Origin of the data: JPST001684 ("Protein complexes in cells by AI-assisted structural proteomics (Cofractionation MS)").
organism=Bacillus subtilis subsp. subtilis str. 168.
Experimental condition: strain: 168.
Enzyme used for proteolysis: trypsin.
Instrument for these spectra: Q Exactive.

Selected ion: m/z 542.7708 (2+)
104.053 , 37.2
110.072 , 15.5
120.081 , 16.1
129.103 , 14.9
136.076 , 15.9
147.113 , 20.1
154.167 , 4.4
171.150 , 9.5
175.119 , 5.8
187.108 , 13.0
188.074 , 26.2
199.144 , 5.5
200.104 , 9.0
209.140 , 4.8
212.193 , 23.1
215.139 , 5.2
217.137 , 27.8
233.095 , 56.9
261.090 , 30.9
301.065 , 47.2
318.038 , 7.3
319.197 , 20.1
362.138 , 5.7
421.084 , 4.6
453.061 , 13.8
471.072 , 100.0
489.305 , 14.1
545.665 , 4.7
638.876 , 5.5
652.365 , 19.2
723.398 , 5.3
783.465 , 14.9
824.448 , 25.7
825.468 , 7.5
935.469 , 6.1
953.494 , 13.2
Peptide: METAYGLTAK (prob. 0.99)
Modified residues: none; Intensity explained: 43%; Bonds covered: 7 of 9; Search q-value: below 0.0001; Source protein: Putative pyruvate, phosphate dikinase regulatory protein (yqfL, P54470)
Assigned peaks: 147.113 (y1), 319.197 (y3), 489.305 (y5), 652.365 (y6), 723.398 (y7), 824.448 (y8), 953.494 (y9), 261.090 (b2), 362.138 (b3), 129.103 (y1-H2O), 233.095 (a2), 215.139 (internal-LT), 104.053 (imm M), 136.076 (imm Y)